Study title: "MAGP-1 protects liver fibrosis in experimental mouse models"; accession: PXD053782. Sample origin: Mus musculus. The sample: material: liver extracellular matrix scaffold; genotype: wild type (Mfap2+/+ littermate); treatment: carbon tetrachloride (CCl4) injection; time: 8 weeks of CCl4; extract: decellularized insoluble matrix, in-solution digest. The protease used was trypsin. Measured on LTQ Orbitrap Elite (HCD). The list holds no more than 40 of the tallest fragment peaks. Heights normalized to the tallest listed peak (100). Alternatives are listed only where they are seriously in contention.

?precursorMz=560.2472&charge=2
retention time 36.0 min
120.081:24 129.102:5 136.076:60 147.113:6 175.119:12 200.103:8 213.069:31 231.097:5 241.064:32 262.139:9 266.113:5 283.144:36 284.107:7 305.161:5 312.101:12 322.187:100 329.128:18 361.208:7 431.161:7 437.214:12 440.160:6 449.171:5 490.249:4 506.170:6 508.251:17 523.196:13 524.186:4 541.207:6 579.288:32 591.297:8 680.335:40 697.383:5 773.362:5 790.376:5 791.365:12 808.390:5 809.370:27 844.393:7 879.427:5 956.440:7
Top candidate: C(+39.99)PAQTAADFR
Certainty: 75%
Measured neutral mass: 1118.480 Da
Fragment assignments: 120.081 is imm. F, 175.119 is y1, 200.103 is int. AQ, 213.069 is a2, 241.064 is b2, 284.107 is a3, 305.161 is y2-NH3, 312.101 is b3, 322.187 is y2, 437.214 is y3, 440.160 is b4, 508.251 is y4, 523.196 is b5-H2O, 541.207 is b5, 579.288 is y5, 680.335 is y6, 790.376 is y7-H2O, 791.365 is y7-NH3, 808.390 is y7, 879.427 is y8